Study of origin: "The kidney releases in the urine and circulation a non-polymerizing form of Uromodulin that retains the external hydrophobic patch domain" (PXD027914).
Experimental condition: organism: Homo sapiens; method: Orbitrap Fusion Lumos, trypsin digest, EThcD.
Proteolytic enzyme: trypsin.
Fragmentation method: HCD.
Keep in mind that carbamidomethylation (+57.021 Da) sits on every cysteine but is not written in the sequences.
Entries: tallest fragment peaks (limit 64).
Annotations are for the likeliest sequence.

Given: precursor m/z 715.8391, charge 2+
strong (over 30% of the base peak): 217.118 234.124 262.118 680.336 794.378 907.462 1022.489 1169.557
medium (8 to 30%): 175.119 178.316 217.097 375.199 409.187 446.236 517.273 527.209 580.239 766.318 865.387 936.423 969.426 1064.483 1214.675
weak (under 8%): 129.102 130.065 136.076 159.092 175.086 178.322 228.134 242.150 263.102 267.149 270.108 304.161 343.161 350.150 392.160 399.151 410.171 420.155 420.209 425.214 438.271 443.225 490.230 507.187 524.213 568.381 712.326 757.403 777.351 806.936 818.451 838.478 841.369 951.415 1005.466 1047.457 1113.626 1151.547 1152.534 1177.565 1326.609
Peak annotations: y1 (175.119), y2 (304.161), y3 (375.199), y4 (446.236), y5 (517.273), y6 (680.336), y7 (794.378), y8 (907.462), y9 (1022.489), y10 (1169.557), b2 (262.118), b3 (409.187), b4 (524.213), y7-NH3 (777.351), y9-NH3 (1005.466), y10-H2O (1151.547), y10-NH3 (1152.534), b3-NH3 (392.160), b4-NH3 (507.187), a2 (234.124), int LN (228.134), int FD (263.102), int DLN (343.161), int FFD (410.171), int FDLN (490.230), imm(Y) (136.076)
Best match: NFFDLNYAAAER
Match confidence: very strong, 99%
Could also be: nothing close
Molecular formula: C65H91N17O20
Theoretical neutral mass: 1429.6626 Da
Bonds covered: 10 of 11
Neutral mass: 1429.664 Da
Probably mixed in: QGLGSPGDEQLQAVWCSADK (3+, m/z 716.00): y4 (420.209), b5 (443.225), y5 (580.239), b8 (712.326), y6 (766.318), b9 (841.369), y7 (865.387), y8 (936.423), b10 (969.426), y9 (1064.483), y10 (1177.565)